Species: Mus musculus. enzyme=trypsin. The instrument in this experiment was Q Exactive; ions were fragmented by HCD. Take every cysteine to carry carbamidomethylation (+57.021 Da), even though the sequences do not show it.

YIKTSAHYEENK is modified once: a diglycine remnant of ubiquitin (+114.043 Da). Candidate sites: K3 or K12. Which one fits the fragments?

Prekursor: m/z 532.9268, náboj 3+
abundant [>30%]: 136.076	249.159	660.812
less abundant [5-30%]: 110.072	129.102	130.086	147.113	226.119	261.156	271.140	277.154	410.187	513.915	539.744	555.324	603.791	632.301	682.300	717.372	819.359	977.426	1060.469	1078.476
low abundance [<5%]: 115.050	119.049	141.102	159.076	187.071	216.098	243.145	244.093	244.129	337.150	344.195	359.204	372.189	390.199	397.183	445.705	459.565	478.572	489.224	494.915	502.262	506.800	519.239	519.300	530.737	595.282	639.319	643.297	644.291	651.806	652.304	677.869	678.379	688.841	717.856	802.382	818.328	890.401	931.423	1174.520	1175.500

The signal assigned to y1 at 147.113, y9^2+ at 539.744 and y5 at 682.300 is compatible with K3 and not with K12. The position is K3, as in YIK[GG]TSAHYEENK.

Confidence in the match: confident
Peak labels: 147.113 -> y1 | 261.156 -> y2 | 390.199 -> y3 | 519.239 -> y4 | 682.300 -> y5 | 819.359 -> y6 | 410.187 -> y6^2+ | 890.401 -> y7 | 445.705 -> y7^2+ | 977.426 -> y8 | 489.224 -> y8^2+ | 1078.476 -> y9 | 539.744 -> y9^2+ | 660.812 -> y10^2+ | 478.572 -> y11^3+ | 277.154 -> b2 | 519.300 -> b3 | 129.102 -> y1-18 | 130.086 -> y1-17 | 243.145 -> y2-18 | 244.129 -> y2-17 | 372.189 -> y3-18 | 1060.469 -> y9-18 | 530.737 -> y9-18^2+ | 651.806 -> y10-18^2+ | 652.304 -> y10-17^2+ | 502.262 -> b3-17 | 595.282 -> b9-18^2+ | 249.159 -> a2 | 159.076 -> int. SA | 216.098 -> int. EN-28 | 244.093 -> int. EN | 344.195 -> int. K[GG]T | 397.183 -> int. TSAH | 110.072 -> H immonium | 136.076 -> Y immonium